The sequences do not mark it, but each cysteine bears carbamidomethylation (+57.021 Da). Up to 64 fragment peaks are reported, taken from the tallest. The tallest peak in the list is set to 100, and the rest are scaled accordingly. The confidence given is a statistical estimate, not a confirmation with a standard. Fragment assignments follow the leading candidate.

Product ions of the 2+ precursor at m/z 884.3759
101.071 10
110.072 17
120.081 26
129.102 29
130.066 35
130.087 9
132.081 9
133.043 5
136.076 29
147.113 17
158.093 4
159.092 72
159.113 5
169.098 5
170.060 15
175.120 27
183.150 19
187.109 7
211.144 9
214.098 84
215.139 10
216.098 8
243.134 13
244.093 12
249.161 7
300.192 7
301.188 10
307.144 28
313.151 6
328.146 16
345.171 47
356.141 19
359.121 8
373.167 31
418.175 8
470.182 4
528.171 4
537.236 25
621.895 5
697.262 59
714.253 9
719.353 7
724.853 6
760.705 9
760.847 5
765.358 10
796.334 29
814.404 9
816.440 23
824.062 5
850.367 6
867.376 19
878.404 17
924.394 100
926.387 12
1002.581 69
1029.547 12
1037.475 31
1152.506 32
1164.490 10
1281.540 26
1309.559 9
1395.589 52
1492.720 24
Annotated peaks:
147.113,y(1)
307.144,y(2)
537.236,y(4)
697.262,y(5)
796.334,y(6)
867.376,y(7)
924.394,y(8)
1037.475,y(9)
1152.506,y(10)
1281.540,y(11)
1395.589,y(12)
373.167,b(2)
129.102,y(1)-H2O
130.087,y(1)-NH3
418.175,y(3)-H2O
470.182,b(3)-NH3
714.253,b(5)-NH3
345.171,a(2)
216.098,int. NE-CO
244.093,int. NE
359.121,int. NED
133.043,immonium C(cam)
159.092,immonium W
Candidate peptides:
1. WWNEDIGAVCTECK: very high, 99%
Formula: C76H110N20O25S2
Mass error: -1.1 ppm
Share of listed intensity explained: 51%
Backbone bonds with an ion: 11 of 13
Taxon: Trypanosoma brucei
Precursor neutral mass: 1766.737 Da
Residues whose order the peaks leave open: T11-E12

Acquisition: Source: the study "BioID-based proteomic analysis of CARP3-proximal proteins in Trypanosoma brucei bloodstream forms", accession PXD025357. The analysed material came from Trypanosoma brucei. Recorded for this sample: material: cells; time: bloodstream form. Peptides were generated by digestion with trypsin. These spectra were measured on Q Exactive. The peak lists were processed by MaxQuant, which moves fragments of known charge to their 1+ m/z.